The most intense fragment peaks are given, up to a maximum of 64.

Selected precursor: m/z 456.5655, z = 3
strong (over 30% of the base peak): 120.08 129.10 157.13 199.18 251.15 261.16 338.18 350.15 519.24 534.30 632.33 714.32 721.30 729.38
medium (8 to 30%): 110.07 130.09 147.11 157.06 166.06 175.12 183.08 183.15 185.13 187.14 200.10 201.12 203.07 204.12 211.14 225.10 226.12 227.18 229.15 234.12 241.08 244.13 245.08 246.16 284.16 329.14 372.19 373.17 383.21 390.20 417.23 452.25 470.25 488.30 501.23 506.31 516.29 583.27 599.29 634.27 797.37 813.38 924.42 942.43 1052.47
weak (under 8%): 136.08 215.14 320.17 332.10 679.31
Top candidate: LHSPVLSDEENK
Match confidence: 99%
Modified residues: none; Chemical formula: C58H94N16O22; Mass error: +1.3 ppm; Backbone bonds with an ion: 9 of 11; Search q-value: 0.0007; Taxon: Spodoptera frugiperda; Precursor neutral mass: 1366.675 Da
Identified fragments: 110.07 -> imm. H, 129.10 -> y1-H2O, 130.09 -> y1-NH3, 147.11 -> y1, 244.13 -> y2-NH3, 251.15 -> b2, 261.16 -> y2, 284.16 -> internal SPV, 320.17 -> b3-H2O, 338.18 -> b3, 372.19 -> y3-H2O, 373.17 -> y3-NH3, 390.20 -> y3, 417.23 -> b4-H2O, 501.23 -> y4-H2O, 506.31 -> a5, 516.29 -> b5-H2O, 519.24 -> y4, 534.30 -> b5, 634.27 -> y5, 721.30 -> y6

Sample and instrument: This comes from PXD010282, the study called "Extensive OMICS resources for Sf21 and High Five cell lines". The study's record names Spodoptera frugiperda and Trichoplusia ni. Cleavage enzyme: trypsin. The software merged each recognised isotope cluster into one peak at charge 1.